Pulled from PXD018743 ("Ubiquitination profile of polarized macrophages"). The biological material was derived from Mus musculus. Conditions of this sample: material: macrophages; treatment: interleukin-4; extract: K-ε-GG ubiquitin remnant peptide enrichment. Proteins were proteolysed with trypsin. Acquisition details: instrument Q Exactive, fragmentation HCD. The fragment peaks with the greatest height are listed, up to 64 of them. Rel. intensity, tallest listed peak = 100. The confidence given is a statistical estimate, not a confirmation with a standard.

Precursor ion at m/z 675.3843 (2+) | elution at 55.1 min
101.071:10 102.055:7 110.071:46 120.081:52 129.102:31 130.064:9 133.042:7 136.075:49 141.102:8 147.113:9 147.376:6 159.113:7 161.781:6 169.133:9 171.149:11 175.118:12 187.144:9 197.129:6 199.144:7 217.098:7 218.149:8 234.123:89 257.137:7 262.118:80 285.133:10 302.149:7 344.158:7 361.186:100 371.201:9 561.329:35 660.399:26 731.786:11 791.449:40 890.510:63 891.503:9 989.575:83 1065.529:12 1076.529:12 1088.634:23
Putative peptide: NFVVVMVTK[GG]AK
Conf.: firm
Formula: C61H104N16O16S; Calculated monoisotopic mass: 1348.7537 Da; Mass error: +0.3 ppm; Intensity explained: 71%; Cleavages seen: 8 of 10; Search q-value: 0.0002; Source protein: UV excision repair protein RAD23 homolog A (Rad23a, P54726); Location: 70-80; Species: Mus musculus
Interpreted peaks: 361.186 [b3], 234.123 [a2], 989.575 [y8], 262.118 [b2], 890.510 [y7], 120.081 [imm F], 791.449 [y6], 561.329 [y4], 129.102 [y1-H2O], 660.399 [y5], 1088.634 [y9], 171.149 [VV-CO internal], 147.113 [y1], 218.149 [y2], 344.158 [b3-NH3], 199.144 [VV internal]